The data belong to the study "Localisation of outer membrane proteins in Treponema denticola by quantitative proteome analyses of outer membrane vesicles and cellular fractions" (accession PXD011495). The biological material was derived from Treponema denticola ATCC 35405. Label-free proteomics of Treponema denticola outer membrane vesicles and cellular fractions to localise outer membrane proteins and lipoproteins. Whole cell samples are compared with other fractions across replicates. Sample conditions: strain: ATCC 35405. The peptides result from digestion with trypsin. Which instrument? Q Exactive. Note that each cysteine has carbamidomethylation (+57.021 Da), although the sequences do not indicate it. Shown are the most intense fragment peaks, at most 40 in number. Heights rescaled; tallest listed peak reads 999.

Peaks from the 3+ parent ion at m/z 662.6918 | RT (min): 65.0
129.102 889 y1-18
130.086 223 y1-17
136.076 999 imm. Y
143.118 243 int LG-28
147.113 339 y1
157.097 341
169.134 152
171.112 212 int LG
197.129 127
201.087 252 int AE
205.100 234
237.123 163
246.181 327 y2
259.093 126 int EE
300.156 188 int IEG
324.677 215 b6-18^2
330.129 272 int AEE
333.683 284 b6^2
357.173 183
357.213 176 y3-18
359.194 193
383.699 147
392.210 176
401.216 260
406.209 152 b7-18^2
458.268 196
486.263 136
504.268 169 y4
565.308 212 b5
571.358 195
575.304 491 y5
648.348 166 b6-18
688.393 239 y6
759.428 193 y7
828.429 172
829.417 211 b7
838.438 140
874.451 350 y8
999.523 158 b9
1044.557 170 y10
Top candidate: KIEGHTYLGIDAIAEEVK
Confidence: 0.99
Mass error: +3.3 ppm
Matched intensity: 72%
Bonds covered: 12 of 17
Taxon: Treponema denticola